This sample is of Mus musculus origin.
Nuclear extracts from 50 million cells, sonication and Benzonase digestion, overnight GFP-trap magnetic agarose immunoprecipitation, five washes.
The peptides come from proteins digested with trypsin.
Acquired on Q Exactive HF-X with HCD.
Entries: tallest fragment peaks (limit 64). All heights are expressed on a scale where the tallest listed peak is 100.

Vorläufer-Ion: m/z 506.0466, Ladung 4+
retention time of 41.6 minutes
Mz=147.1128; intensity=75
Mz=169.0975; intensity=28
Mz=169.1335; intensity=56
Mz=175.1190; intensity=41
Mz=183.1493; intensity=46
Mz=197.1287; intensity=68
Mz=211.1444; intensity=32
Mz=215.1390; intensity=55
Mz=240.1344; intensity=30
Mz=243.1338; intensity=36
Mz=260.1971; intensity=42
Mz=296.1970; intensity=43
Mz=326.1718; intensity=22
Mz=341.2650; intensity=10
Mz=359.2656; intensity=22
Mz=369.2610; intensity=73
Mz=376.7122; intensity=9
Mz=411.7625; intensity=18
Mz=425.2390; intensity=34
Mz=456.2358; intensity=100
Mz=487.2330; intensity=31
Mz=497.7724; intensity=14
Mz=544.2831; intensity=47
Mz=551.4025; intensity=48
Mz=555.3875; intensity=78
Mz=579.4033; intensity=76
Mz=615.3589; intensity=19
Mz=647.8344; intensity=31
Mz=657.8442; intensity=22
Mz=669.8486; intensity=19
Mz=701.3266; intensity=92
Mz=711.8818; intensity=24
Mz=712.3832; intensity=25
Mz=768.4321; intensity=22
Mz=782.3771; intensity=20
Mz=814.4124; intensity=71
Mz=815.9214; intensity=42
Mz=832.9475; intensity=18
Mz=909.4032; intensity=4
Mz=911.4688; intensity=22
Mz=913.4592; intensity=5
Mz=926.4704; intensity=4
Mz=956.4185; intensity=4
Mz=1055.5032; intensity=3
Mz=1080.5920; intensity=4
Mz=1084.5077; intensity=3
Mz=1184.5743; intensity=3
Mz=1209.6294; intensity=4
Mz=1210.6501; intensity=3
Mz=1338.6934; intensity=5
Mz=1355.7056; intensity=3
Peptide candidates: {"IRVPIKDEEEEKPVVIK": "very high"}
Modifications: none
Elemental formula: C91H157N23O28
Theoretical neutral mass: 2020.1568 Da
Precursor mass error: +0.2 ppm
Matched intensity: 33%
Bonds covered: 9 of 16
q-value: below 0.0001
Protein match: Targeting protein for Xklp2 (Tpx2, A2APB8)
Protein positions: 495-511
Neutral mass: 2020.157 Da
Assignments:
| m/z | ion |
|---|---|
| 147.1128 | y1 |
| 260.1971 | y2 |
| 359.2656 | y3 |
| 555.3875 | y5 |
| 657.8442 | y11++ |
| 369.2610 | b3 |
| 579.4033 | b5 |
| 411.7625 | b7++ |
| 1338.6934 | b11 |
| 669.8486 | b11++ |
| 341.2650 | a3 |
| 551.4025 | a5 |
| 296.1970 | internal PVV |